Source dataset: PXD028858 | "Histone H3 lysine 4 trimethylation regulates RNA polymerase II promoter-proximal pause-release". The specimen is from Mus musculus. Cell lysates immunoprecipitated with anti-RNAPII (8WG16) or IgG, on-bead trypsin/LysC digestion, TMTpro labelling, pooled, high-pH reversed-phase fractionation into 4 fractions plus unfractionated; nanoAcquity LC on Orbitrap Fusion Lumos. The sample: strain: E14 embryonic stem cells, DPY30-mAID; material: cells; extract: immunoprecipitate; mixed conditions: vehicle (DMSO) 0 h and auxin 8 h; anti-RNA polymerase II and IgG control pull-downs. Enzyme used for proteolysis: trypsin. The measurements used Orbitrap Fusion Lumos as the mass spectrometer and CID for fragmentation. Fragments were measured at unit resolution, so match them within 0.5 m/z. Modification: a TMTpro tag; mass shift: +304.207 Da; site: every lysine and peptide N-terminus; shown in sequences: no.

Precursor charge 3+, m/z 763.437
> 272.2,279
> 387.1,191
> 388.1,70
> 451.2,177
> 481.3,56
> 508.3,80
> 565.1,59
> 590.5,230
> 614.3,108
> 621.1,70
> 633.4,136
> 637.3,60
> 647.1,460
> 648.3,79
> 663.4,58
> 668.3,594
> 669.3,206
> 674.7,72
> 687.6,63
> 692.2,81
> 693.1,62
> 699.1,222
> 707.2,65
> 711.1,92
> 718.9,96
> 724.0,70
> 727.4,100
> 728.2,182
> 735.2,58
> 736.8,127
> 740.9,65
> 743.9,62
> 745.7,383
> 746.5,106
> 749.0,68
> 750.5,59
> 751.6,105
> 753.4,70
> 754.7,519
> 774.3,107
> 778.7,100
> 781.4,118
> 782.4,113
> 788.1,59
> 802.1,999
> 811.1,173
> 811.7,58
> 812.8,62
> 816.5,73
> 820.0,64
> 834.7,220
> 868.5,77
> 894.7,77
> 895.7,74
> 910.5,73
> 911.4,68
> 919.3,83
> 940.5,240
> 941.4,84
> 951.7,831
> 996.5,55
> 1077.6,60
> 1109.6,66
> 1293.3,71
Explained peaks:
y_2: 272.2
y_3: 387.1
y_6: 668.3
y_7: 781.4
y_8: 868.5
y_9: 996.5
y_10: 1109.6
b_6: 940.5
b_11++: 711.1
b_12++: 754.7
b_13++: 811.1
b_16++: 951.7
b_4-NH3: 727.4
b_12-H2O++: 745.7
b_13-H2O++: 802.1
b_9++ or y_11++: 590.5
b_10++ or b_3: 647.1
y_3 isotope: 388.1
y_6 isotope: 669.3
b_6 isotope: 941.4
Sequences that fit: {"QDVPPVPAALQSLPALDPR": "almost certain, 99%"}
Modified residues: only the fixed ones
Molecular formula: C97[13C]7H171N25[15N]2O30
Theoretical neutral mass: 2287.2861 Da
Share of listed intensity explained: 60%
Source protein: Zinc finger CCCH domain-containing protein 4 (Zc3h4, Q6ZPZ3)
Order taken from the database: Q1-V6, P7-A9, P14-L16, P18-R19